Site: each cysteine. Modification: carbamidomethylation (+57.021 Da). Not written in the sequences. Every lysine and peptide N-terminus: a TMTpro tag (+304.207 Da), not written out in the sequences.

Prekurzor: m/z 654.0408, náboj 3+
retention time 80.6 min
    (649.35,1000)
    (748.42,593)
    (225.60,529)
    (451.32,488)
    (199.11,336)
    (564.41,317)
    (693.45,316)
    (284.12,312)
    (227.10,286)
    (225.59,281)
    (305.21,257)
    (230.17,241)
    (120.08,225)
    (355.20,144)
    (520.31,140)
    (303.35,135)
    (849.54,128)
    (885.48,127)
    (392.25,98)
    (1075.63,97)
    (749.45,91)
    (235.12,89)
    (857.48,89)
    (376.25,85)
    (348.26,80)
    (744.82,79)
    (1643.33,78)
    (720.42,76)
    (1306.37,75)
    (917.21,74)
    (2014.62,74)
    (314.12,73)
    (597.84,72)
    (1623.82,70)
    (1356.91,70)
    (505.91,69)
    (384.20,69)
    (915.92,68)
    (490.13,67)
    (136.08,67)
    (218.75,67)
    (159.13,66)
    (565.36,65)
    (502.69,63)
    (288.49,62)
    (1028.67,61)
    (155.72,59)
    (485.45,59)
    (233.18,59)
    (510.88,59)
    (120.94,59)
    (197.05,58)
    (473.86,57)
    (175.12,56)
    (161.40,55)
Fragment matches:
| m/z | ion |
|---|---|
| 284.12 | int. PEG |
| 305.21 | cleaved tag |
| 392.25 | b1 |
| 451.32 | y1 |
| 520.31 | b3 |
| 564.41 | y2 |
| 597.84 | y8-H2O(2+) |
| 649.35 | b4 |
| 693.45 | y3 |
| 720.42 | a5 |
| 748.42 | b5 |
| 849.54 | y5 |
| 857.48 | a6 |
| 885.48 | b6 |
| 1075.63 | y7 |
Suggested sequence: SGAEVHPEGVELK (prob. 0.99)
Modifications: only the fixed ones | Molecular formula: C74[13C]14H144N18[15N]4O27 | Monoisotopic mass: 1959.0922 Da | Matched intensity: 49% | Cleavages seen: 9 of 12 | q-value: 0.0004 | Observed mass: 1959.101 Da | Stretches of unproven order: G2-A3, P7-E8, G9-V10

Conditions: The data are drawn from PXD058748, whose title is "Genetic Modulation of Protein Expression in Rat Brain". The sample material stems from Rattus norvegicus. The sample: material: whole brain. The sample was digested using trypsin. Setup: Orbitrap Fusion, HCD.